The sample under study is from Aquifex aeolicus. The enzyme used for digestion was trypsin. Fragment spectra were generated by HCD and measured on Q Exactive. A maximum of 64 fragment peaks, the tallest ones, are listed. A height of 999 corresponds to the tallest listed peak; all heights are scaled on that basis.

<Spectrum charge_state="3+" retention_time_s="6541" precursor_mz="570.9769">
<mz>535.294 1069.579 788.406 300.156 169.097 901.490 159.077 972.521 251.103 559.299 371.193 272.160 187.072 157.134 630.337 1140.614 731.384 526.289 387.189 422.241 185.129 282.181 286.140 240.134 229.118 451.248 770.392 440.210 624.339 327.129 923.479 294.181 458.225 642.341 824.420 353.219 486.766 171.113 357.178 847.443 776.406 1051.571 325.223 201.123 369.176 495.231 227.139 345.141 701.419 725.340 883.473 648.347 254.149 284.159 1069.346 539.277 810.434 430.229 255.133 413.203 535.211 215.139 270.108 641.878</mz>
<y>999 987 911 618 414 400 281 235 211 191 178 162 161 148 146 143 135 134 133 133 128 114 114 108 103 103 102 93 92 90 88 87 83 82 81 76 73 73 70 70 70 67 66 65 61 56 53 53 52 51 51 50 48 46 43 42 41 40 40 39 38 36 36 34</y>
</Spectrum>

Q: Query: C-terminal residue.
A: It is lysine (K).

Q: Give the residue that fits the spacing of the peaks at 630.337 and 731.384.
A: The gap comes to 101.047. The residue that fits is threonine (T), residue mass 101.048.

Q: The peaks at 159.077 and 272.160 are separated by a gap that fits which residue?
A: A residue mass of 113.084, that of leucine or isoleucine (L/I), matches the observed gap of 113.083.

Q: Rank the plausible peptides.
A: TGIDALAPAIGTAHGAFK
P(correct): 0.99

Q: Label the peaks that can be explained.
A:
157.134 internal-AL-CO
159.077 b2
169.097 internal-AP
171.113 internal-GI
185.129 internal-AL
187.072 internal-DA
201.123 internal-ID-CO
229.118 internal-ID
240.134 internal-APA
254.149 b3-H2O
272.160 b3
282.181 internal-LAP
286.140 internal-GID
294.181 y2
300.156 internal-IDA
353.219 internal-ALAP
357.178 internal-GIDA
369.176 b4-H2O
371.193 internal-DALA
387.189 b4
422.241 y4
430.229 a5
440.210 b5-H2O
451.248 y9^2+
458.225 b5
486.766 y10^2+
526.289 y11-H2O^2+
535.294 y11^2+
559.299 y5
624.339 b7-H2O
630.337 y6
642.341 b7
731.384 y7
770.392 y8-H2O
788.406 y8
810.434 b9
883.473 y9-H2O
901.490 y9
972.521 y10
1051.571 y11-H2O
1069.579 y11
1140.614 y12

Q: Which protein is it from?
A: Class II fructose-1,6-bisphosphate aldolase (fba, A0A7C5L2R1), residues 165 to 182.

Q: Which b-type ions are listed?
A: b2, b3, b4, b5, b7 and b9.